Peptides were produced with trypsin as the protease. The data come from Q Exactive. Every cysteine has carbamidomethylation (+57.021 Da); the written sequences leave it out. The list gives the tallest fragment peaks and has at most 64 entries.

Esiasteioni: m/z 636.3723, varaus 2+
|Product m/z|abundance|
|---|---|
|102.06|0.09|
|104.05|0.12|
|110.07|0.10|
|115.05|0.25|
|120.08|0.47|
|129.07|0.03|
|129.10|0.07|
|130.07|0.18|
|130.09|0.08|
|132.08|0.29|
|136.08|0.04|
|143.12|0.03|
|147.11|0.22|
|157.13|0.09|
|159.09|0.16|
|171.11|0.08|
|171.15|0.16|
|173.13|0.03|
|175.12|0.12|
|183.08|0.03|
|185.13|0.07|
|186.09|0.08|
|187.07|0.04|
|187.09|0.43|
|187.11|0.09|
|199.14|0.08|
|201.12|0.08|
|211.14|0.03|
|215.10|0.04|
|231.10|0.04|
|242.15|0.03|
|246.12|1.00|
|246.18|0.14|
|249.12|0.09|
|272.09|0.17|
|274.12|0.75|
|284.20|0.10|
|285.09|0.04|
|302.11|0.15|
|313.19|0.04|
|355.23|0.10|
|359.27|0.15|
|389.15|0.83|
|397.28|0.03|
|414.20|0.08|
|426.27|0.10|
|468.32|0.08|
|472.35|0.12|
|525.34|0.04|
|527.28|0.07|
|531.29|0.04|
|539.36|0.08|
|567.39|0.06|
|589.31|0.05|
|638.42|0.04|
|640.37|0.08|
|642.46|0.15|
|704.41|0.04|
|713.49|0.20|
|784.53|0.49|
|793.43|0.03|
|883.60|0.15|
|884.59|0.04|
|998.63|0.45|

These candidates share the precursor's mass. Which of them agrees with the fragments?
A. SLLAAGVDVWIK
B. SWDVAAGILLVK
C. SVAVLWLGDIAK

SWDVAAGILLVK, option B.

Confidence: high
Peak labels: 246.12 (a2), 389.15 (b3), 274.12 (b2), 784.53 (y8), 998.63 (y10), 147.11 (y1), 713.49 (y7), 159.09 (imm W), 883.60 (y9), 302.11 (internal-WD), 359.27 (y3), 642.46 (y6), 246.18 (y2), 472.35 (y4), 355.23 (internal-AGIL), 284.20 (internal-GIL), 187.11 (internal-DV-CO), 171.11 (internal-VA), 130.09 (y1-NH3), 129.10 (y1-H2O), 313.19 (internal-AAGI), 215.10 (internal-DV), 143.12 (internal-VA-CO), 129.07 (internal-AG), 397.28 (internal-GILL), 242.15 (internal-VAA)